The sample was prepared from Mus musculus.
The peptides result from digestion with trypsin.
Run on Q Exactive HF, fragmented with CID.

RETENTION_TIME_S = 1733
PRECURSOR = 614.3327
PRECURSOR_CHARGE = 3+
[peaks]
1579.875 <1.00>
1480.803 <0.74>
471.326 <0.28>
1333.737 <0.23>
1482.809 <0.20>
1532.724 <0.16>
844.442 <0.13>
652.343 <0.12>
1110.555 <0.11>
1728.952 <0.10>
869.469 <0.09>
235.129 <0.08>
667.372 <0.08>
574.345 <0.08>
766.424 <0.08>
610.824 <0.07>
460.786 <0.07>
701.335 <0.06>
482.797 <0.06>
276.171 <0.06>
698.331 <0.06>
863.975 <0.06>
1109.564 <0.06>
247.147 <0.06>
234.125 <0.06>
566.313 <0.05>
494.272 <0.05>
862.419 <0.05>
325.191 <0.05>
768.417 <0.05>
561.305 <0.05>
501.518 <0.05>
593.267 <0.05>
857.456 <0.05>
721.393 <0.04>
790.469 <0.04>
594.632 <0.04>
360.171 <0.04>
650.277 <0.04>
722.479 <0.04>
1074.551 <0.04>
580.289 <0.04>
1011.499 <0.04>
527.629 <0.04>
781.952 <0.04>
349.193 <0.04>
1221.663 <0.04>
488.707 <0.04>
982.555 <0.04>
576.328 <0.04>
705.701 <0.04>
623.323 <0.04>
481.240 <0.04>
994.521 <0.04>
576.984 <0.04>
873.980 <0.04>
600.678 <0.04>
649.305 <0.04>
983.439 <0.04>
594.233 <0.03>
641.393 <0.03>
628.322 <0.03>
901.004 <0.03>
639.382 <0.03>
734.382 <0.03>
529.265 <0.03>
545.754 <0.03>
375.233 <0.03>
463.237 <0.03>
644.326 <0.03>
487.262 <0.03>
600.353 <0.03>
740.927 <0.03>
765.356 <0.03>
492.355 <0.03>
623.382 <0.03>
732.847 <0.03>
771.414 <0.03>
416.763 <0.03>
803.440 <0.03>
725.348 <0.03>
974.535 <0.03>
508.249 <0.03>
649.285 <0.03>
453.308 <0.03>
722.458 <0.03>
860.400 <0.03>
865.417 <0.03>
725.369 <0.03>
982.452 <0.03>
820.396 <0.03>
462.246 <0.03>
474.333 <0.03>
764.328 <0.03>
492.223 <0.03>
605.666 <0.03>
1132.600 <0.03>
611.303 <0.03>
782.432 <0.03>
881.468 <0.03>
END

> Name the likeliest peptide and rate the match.
[+57.0215]-GFVFITFKEEDPVKK
Match confidence: strong

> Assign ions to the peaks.
234.125 [a2], 247.147 [internal FV], 276.171 [internal FK], 471.326 [y4], 494.272 [y12+++], 610.824 [y10++], 628.322 [b10++], 667.372 [y11++], 844.442 [y7], 863.975 [y14++], 1109.564 [b9-NH3], 1333.737 [y11], 1480.803 [y12], 1579.875 [y13]